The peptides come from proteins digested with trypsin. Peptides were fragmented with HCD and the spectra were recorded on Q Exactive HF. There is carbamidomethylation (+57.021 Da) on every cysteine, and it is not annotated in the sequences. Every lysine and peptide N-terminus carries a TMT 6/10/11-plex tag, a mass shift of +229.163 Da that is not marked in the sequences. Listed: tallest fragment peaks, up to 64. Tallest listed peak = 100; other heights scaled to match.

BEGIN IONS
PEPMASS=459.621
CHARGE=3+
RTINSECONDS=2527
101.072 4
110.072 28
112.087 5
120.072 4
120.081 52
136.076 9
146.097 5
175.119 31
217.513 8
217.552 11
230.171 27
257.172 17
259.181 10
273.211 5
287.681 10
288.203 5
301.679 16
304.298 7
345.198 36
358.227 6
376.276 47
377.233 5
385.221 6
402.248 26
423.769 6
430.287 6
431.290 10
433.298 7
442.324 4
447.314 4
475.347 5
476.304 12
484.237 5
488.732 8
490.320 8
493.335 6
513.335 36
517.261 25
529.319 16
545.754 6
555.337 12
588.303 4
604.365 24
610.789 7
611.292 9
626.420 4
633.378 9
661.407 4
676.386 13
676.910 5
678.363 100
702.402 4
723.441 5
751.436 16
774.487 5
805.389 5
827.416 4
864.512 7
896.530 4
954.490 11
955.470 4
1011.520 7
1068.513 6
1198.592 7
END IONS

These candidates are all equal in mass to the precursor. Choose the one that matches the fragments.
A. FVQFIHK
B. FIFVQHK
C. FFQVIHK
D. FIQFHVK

Which one? A, FVQFIHK. Ion matches (b and y): 9 for A, 6 for B, 7 for C and 4 for D.

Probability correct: 0.99
Assigned peaks:
ion	m/z
imm F	120.081
y1	376.276
y2	513.335
imm H	110.072
intact tag	230.171
b3	604.365
y2^2	257.172
b4	751.436
b2	476.304
b5	864.512
a4	723.441
b1	377.233
y3	626.420
imm Q	101.072
Likely interfering peptide: LDPFADGGK (3+), giving y2 433.298, y3 490.320, b3 555.337, y5 676.386, b4 702.402